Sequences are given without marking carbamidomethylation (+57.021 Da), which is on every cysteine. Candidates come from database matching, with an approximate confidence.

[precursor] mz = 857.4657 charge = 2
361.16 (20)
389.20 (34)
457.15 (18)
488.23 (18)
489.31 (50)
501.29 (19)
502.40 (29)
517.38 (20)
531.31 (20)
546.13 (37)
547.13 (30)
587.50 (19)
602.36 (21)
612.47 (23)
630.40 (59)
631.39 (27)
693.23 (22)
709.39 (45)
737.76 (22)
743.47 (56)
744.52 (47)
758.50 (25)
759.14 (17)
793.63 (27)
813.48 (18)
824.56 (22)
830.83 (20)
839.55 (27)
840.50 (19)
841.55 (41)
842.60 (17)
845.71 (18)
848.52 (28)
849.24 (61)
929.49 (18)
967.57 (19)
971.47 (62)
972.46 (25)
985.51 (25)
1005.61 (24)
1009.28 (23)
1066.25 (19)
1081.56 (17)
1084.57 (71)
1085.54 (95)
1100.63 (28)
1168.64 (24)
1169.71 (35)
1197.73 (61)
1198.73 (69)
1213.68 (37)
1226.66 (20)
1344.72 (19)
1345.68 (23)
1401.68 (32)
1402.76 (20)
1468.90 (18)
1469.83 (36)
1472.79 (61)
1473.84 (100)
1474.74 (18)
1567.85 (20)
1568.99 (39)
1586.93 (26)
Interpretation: KIAGFLLDFYGNEVK
Assignment confidence: 99%
Theoretical neutral mass: 1712.9138 Da
Intensity explained: 43%
Bonds covered: 12 of 14
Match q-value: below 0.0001
Peaks accounted for:
361.16 (20) "?"
389.20 (34) "?"
457.15 (18) "?"
488.23 (18) "?"
489.31 (50) "y4"
501.29 (19) "?"
502.40 (29) "?"
517.38 (20) "b5"
531.31 (20) "?"
546.13 (37) "y5"
547.13 (30) "?"
587.50 (19) "?"
602.36 (21) "a6"
612.47 (23) "b6-H2O"
630.40 (59) "b6"
631.39 (27) "b6+i"
693.23 (22) "?"
709.39 (45) "y6"
737.76 (22) "?"
743.47 (56) "b7"
744.52 (47) "?"
758.50 (25) "?"
759.14 (17) "?"
793.63 (27) "y14²⁺"
813.48 (18) "?"
824.56 (22) "?"
830.83 (20) "?"
839.55 (27) "?"
840.50 (19) "?"
841.55 (41) "b8-NH3"
842.60 (17) "b8-NH3+i"
845.71 (18) "?"
848.52 (28) "parent-H2O²⁺"
849.24 (61) "?"
929.49 (18) "?"
967.57 (19) "?"
971.47 (62) "y8"
972.46 (25) "y8+i"
985.51 (25) "?"
1005.61 (24) "b9"
1009.28 (23) "?"
1066.25 (19) "?"
1081.56 (17) "?"
1084.57 (71) "y9"
1085.54 (95) "?"
1100.63 (28) "?"
1168.64 (24) "b10"
1169.71 (35) "?"
1197.73 (61) "y10"
1198.73 (69) "?"
1213.68 (37) "?"
1226.66 (20) "?"
1344.72 (19) "y11"
1345.68 (23) "?"
1401.68 (32) "y12"
1402.76 (20) "y12+i"
1468.90 (18) "b13"
1469.83 (36) "?"
1472.79 (61) "y13"
1473.84 (100) "?"
1474.74 (18) "?"
1567.85 (20) "b14"
1568.99 (39) "?"
1586.93 (26) "?"

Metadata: This one is from Cutibacterium granulosum DSM 20700. Digestion: trypsin. The fragmentation method was CID, and the measurements were made on Orbitrap Fusion Lumos. Low-resolution MS/MS; allow 0.5 m/z on fragment masses.